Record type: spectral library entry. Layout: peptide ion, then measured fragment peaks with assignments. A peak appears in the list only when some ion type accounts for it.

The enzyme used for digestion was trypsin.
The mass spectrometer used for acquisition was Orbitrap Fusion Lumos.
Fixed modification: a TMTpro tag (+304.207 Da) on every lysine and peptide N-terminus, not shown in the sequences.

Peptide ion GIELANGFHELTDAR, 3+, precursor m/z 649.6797
110.071 430 immonium H
120.081 205 immonium F
246.156 999 y2
305.214 186 tag ion
421.211 346 y7++
475.322 161 b2
575.312 279 y5
604.362 500 b3
704.358 397 y6
717.447 223 b4
841.417 303 y7
How sure: high

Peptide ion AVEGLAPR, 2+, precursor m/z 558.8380
175.119 128 y1
255.144 712 y2-NH3
272.171 339 y2
305.215 153 tag ion
326.181 127 y3-NH3
343.209 159 y3
376.252 303 b1
399.222 65 int VEGL
475.319 190 b2
513.312 999 y5
604.363 324 b3
642.357 138 y6
661.384 702 b4
741.423 181 y7
746.474 168 a5
774.466 549 b5
845.504 435 b6
How sure: high

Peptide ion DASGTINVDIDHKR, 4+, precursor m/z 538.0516
372.743 600 y3++
420.241 258 b1
486.799 363 y5++
491.278 210 b2
544.312 319 y6++
578.310 221 b3
593.847 324 y7++
635.333 444 b4
642.357 187 y8-NH3++
650.866 999 y8++
707.409 154 y9++
718.367 401 b5-H2O
736.378 552 b5
How sure: high